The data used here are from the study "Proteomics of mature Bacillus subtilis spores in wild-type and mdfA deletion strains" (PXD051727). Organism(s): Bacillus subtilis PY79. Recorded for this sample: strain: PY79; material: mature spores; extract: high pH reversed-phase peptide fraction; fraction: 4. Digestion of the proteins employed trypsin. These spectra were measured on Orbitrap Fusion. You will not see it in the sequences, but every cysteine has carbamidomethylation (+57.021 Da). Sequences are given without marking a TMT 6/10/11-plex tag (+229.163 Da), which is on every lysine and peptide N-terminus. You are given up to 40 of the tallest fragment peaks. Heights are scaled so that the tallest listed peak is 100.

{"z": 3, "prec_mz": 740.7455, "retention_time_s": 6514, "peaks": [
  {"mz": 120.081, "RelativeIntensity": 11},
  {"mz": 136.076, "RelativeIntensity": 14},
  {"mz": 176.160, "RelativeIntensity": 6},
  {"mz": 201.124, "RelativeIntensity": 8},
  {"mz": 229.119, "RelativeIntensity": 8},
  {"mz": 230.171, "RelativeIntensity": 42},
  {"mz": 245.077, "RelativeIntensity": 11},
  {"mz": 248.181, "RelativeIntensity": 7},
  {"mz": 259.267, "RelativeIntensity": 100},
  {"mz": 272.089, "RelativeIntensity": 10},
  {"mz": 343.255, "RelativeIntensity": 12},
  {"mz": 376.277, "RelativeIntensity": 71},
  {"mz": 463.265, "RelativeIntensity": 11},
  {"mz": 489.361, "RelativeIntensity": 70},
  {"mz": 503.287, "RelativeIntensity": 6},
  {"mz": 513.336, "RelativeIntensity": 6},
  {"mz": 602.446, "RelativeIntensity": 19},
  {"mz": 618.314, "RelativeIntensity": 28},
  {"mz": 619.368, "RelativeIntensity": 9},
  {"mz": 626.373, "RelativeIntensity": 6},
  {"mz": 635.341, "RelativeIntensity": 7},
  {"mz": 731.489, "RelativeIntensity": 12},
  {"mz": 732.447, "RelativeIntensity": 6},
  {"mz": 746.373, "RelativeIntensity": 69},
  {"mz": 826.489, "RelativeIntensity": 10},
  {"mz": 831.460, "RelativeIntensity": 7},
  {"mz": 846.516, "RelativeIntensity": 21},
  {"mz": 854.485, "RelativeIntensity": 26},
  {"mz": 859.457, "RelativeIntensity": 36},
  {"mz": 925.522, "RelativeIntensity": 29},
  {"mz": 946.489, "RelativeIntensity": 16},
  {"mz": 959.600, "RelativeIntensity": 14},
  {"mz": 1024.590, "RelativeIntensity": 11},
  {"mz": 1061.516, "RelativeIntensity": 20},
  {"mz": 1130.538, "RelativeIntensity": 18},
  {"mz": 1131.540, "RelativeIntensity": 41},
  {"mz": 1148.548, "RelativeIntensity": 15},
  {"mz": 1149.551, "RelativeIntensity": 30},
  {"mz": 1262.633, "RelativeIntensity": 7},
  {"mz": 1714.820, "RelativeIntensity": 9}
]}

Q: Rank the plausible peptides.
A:
1. ICDQISDSILDEILK (confidence 99%)

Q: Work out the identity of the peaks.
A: 376.277 (y1), 489.361 (y2), 602.446 (y3), 731.489 (y4), 846.516 (y5), 959.600 (y6), 343.255 (b1), 503.287 (b2), 618.314 (b3), 746.373 (b4), 859.457 (b5), 946.489 (b6), 1061.516 (b7), 1148.548 (b8), 1130.538 (b8-H2O), 831.460 (a5), 201.124 (int(IS)), 229.119 (int(LD)), 245.077 (int(DE)), 230.171 (intact tag)